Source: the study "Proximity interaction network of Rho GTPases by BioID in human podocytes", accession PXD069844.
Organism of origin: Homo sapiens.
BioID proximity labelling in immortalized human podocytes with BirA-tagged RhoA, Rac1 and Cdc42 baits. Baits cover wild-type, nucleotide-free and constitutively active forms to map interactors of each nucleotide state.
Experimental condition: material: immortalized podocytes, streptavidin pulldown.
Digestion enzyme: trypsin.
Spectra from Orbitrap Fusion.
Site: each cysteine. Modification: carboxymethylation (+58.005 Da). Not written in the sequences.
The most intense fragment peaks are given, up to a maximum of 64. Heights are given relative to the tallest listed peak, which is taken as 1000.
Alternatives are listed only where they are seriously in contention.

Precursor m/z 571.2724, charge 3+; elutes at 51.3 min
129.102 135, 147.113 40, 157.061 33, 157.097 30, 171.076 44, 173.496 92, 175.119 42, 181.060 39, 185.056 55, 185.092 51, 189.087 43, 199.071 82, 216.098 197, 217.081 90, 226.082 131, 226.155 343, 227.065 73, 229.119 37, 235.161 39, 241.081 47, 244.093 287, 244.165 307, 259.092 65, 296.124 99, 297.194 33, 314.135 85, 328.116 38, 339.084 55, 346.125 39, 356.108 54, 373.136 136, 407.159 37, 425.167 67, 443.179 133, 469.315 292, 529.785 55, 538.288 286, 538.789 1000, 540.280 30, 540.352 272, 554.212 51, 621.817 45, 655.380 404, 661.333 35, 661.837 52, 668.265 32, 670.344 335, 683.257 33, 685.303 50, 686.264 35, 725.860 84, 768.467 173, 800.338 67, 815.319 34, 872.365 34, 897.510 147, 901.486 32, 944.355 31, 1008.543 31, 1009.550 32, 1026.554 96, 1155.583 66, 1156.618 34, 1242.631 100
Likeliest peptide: NEEPSEEEIDAPKPK
ID confidence: very strong, 99%
Monoisotopic mass: 1710.7948 Da
Precursor error: +0.3 ppm
Matched intensity: 70%
Backbone bonds with an ion: 12 of 14
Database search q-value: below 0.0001
Protein match: Nucleolar RNA helicase 2 (DDX21, Q9NR30)
Residues: 117-131
Organism: Homo sapiens
Precursor neutral mass: 1710.795 Da
Order not shown by the fragments: N1-E2, P12-K13
Assignments: 655.380 (y6); 226.155 (y2-H2O); 670.344 (y12(2+)); 244.165 (y2); 469.315 (y4); 244.093 (b2); 540.352 (y5); 216.098 (a2); 768.467 (y7); 897.510 (y8); 373.136 (b3); 129.102 (y1-H2O); 443.179 (int EEPS); 226.082 (b2-H2O); 1242.631 (y11); 296.124 (int EPS-H2O); 1026.554 (y9); 217.081 (int SE); 314.135 (int EPS); 725.860 (y13-H2O(2+)); 199.071 (int SE-H2O); 227.065 (b2-NH3); 1155.583 (y10); 259.092 (int EE); 356.108 (b3-NH3); 661.837 (y12-NH3(2+)); 185.092 (int PS); 685.303 (int PSEEEI); 241.081 (int EE-H2O); 621.817 (y11(2+)); 189.087 (int SE-CO); 147.113 (y1); 235.161 (y4(2+)); 346.125 (int SEE); 328.116 (int SEE-H2O); 229.119 (int ID); 661.333 (y12-H2O(2+)); 686.264 (b6); 815.319 (b7); 297.194 (int APK); 1009.550 (y9-H2O iso1); 668.265 (b6-H2O); 1008.543 (y9-H2O); 944.355 (b8); 157.097 (int PS-CO)